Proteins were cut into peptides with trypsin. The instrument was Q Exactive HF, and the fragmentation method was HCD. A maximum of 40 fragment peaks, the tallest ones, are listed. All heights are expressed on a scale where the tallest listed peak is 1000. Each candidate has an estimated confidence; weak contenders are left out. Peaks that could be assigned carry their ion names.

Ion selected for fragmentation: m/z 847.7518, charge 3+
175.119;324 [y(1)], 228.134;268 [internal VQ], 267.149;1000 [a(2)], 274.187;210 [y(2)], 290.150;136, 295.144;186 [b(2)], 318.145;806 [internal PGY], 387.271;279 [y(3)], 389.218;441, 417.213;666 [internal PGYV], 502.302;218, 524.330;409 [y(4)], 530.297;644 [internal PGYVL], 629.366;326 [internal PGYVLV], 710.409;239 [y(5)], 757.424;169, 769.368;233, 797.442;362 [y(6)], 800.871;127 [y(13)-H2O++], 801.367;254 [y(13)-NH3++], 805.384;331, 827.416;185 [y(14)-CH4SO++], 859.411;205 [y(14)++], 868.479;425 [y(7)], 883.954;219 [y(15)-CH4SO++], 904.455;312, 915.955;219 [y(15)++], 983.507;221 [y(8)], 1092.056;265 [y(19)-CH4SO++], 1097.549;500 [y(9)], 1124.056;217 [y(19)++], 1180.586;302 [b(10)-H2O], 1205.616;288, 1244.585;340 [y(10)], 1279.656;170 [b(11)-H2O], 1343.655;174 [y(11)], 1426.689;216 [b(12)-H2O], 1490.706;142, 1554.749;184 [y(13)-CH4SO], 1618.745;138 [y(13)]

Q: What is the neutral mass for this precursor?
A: 2540.234 Da, found by subtracting 1.00728 from the m/z and multiplying the difference by 3.

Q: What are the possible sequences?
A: FFPGYVLVQM[+15.9949]VM[+15.9949]NDASWHLVR
Certainty: 99%
Not ruled out: none

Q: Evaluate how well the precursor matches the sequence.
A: Theoretical m/z = 847.7521, thus error = -0.3 ppm.

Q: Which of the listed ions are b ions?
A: b2.

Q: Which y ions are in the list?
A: y1, y2, y3, y4, y5, y6, y7, y8, y9, y10, y11, y13, y14, y15 and y19.

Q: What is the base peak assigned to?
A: At m/z 267.149: a(2), corresponding to the first 2 residues (FF), charge 1+, minus CO.